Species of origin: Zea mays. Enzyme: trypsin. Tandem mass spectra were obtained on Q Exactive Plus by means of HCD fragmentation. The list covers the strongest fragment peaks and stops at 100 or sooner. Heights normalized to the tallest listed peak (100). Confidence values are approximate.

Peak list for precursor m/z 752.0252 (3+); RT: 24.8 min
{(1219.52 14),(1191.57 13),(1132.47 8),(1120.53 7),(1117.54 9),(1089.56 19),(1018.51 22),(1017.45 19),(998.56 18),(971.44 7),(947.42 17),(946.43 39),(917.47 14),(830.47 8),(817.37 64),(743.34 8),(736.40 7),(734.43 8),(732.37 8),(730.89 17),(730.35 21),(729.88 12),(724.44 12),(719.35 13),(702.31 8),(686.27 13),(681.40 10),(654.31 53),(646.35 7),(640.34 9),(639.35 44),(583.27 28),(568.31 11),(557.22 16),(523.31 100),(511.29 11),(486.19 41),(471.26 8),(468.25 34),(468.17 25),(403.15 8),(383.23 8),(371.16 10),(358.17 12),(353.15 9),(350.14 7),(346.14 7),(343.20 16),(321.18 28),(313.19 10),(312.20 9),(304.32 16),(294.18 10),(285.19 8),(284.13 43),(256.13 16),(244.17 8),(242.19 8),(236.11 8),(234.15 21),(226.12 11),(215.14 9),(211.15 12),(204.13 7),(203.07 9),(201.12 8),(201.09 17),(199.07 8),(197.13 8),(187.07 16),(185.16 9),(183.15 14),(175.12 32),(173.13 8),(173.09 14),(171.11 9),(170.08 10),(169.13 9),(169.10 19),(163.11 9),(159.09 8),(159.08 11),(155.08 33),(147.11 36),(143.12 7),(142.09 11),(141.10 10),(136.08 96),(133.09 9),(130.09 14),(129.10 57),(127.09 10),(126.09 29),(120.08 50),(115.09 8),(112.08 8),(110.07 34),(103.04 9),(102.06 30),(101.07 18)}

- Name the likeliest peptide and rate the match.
  APITQQLPGESDAEYADFSSK
Conf.: 99%
Lower-ranked matches: none found

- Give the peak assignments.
  immonium Y at 136.08; y7 at 817.37; y1-H2O at 129.10; y6 at 654.31; immonium F at 120.08; b6 at 639.35; int. PGE at 284.13; int. PGESD at 486.19; y8 at 946.43; y1 at 147.11; y4 at 468.25; immonium E at 102.06; y3 at 321.18; y5 at 583.27; b10-NH3 at 1018.51; y2 at 234.15; y9 at 1017.45; b2 at 169.10; immonium Q at 101.07; y8 isotope at 947.42; int. ITQ at 343.20; int. PGESDA at 557.22; y11 at 1219.52; y1-NH3 at 130.09; int. TQQ at 358.17; b5 at 511.29; int. PITQQ at 568.31; int. PITQQL at 681.40; int. PGES at 371.16; int. PIT-H2O at 294.18; a2 at 141.10; int. PIT at 312.20; b6 isotope at 640.34; int. ITQQ at 471.26; y10 at 1132.47; b4 at 383.23; b7-H2O at 734.43; int. ESDA at 403.15; int. YAD at 350.14

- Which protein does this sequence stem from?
  Chloroplast stem-loop binding protein b, chloroplastic (Zm00014a_031051, A0A3L6E7T5), residues 84 to 104 (shared; other genes: 2).

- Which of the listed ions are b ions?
  b2, b4, b5 and b6.

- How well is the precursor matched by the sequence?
  The error is +4.5 ppm, given a calculated m/z of 752.0219.

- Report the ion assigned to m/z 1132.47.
  The ion y10 accounts for m/z 1132.47: the last 10 residues (DAEYADFSSK), charge 1+.